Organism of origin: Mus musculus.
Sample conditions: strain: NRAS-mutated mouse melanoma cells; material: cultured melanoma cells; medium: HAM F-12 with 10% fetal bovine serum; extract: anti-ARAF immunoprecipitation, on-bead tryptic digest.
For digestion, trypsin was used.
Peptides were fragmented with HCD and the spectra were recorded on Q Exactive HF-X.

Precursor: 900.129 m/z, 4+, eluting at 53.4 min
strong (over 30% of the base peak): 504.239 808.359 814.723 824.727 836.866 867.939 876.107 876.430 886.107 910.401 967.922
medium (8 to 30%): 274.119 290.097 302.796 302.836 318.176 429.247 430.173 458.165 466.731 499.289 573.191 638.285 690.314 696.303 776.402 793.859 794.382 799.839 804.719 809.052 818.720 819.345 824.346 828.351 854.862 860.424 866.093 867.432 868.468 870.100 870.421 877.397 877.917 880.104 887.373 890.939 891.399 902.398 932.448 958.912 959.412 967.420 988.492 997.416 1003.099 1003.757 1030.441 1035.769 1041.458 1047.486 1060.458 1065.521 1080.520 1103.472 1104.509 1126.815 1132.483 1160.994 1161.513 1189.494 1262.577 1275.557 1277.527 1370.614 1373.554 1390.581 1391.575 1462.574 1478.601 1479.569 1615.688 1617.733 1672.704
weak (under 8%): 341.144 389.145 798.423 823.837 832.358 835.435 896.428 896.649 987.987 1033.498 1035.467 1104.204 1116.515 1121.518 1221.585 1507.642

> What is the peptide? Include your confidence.
SDSWDNNNRSTGGSWNFGPQDNNDNKWGEGNK
Conf.: almost certain, 99%

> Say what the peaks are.
b3 at 290.097 | y3 at 318.176 | internal-PQD at 341.144 | internal-DSW at 389.145 | internal-WGEG at 430.173 | b4-H2O at 458.165 | y8(2+) at 466.731 | y5 at 504.239 | b5-H2O at 573.191 | y11(2+) at 638.285 | y6 at 690.314 | y14-NH3(2+) at 799.839 | y14(2+) at 808.359 | b15-H2O(2+) at 823.837 | b15-H2O(2+) 13C at 824.346 | y15-NH3(2+) at 828.351 | y15(2+) at 836.866 | y16(2+) at 910.401 | y8 at 932.448 | y17-NH3(2+) at 958.912 | y17-NH3(2+) 13C at 959.412 | y17(2+) at 967.420 | y17(2+) 13C at 967.922 | y27(3+) at 1003.099 | y9-NH3 at 1030.441 | y28(3+) at 1041.458 | y9 at 1047.486 | y18(2+) at 1060.458 | y29(3+) at 1103.472 | y20(2+) at 1132.483 | y21(2+) at 1160.994 | y10 at 1161.513 | y11 at 1275.557 | b11 at 1277.527 | b13-H2O at 1373.554 | y12 at 1390.581 | b13 at 1391.575 | b14 at 1478.601 | y14 at 1615.688 | y15 at 1672.704

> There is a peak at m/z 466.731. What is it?
m/z 466.731: y8(2+), the last 8 residues (NKWGEGNK), charge 2+.

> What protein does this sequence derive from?
Trinucleotide repeat-containing gene 6B protein (Tnrc6b, Q8BKI2), residues 507 to 538.